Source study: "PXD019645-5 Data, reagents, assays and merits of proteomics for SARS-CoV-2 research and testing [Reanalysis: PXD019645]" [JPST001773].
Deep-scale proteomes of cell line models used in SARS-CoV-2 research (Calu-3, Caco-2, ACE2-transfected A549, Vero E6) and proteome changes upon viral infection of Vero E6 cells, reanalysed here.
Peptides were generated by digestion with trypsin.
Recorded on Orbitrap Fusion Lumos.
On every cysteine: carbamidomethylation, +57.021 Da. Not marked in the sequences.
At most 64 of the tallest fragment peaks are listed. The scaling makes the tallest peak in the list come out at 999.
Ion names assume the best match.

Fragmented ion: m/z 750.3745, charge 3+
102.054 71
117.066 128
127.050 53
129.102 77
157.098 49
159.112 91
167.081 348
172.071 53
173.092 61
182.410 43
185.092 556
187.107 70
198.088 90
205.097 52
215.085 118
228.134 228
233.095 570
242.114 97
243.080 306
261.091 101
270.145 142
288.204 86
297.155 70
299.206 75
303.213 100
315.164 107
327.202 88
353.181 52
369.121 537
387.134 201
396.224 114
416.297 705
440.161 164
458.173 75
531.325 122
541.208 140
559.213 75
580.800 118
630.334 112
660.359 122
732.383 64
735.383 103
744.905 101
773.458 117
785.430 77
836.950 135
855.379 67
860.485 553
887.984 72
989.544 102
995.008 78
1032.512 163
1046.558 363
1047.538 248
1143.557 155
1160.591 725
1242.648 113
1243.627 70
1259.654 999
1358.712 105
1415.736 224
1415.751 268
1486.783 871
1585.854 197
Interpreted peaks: 303.213 [y2], 416.297 [y3], 531.325 [y4], 660.359 [y5], 773.458 [y6], 860.485 [y7], 1046.558 [y9], 1160.591 [y10], 580.800 [y10²⁺], 1259.654 [y11], 630.334 [y11²⁺], 1358.712 [y12], 1415.751 [y13], 1486.783 [y14], 1585.854 [y15], 836.950 [y16²⁺], 995.008 [y20²⁺], 261.091 [b2], 129.102 [y1-H2O], 1143.557 [y10-NH3], 1242.648 [y11-NH3], 735.383 [y14-NH3²⁺], 243.080 [b2-H2O], 387.134 [b4-H2O], 458.173 [b5-H2O], 559.213 [b6-H2O], 102.054 [a1], 233.095 [a2], 157.098 [int GV], 159.112 [int SV-CO], 172.071 [int NG], 173.092 [int AT], 187.107 [int SV], 228.134 [int VAG], 315.164 [int SVAG], 327.202 [int VAGV]
Best candidate: EMGSATSVAGVVNGESLEDIRK
Probability correct: 99%
Alternative assignments: none
Modifications: none | Theoretical neutral mass: 2248.1005 Da | Bond coverage: 15 of 21 | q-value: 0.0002